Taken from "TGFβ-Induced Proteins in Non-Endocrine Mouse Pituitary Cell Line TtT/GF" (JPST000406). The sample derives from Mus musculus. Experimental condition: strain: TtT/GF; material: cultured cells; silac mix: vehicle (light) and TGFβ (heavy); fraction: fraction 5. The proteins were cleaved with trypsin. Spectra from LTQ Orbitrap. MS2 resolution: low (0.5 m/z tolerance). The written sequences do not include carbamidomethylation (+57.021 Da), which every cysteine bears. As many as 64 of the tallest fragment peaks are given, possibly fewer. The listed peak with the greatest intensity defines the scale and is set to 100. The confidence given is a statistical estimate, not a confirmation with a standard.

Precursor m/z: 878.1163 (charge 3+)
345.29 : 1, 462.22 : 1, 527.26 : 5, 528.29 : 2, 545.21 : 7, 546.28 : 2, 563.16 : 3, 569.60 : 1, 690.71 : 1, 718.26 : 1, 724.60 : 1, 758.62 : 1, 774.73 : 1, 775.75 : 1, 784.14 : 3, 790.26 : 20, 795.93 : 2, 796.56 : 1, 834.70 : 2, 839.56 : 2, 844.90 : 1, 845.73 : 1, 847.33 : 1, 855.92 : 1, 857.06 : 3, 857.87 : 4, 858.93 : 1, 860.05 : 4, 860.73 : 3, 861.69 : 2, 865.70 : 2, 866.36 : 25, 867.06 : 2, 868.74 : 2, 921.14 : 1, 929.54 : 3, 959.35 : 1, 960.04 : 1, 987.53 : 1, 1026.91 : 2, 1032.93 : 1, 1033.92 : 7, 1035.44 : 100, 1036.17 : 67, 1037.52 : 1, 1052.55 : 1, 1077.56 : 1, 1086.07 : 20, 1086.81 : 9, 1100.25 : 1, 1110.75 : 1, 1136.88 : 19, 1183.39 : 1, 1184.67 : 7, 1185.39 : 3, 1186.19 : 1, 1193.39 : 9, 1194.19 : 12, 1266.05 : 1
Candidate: VFNTTPDDLDLHVIYDVSHNIAK[Label:13C(6)]
Certainty: high, 90%
Modified residues: a heavy SILAC label on K23
Elemental formula: C112[13C]6H180N30O38
Monoisotopic mass: 2631.3276 Da
Precursor error: -0.2 ppm
Bonds covered: 5 of 22
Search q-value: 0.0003
From protein: RNA-splicing ligase RtcB homolog (Rtcb, Q99LF4)
Protein's organism: Mus musculus
Peaks accounted for: b5-18 = 545.21; b5 = 563.16; y16^2+ = 929.54; y18^2+ = 1035.44; y19^2+ = 1086.07; y20^2+ = 1136.88; y21-18^2+ = 1184.67; y21^2+ = 1193.39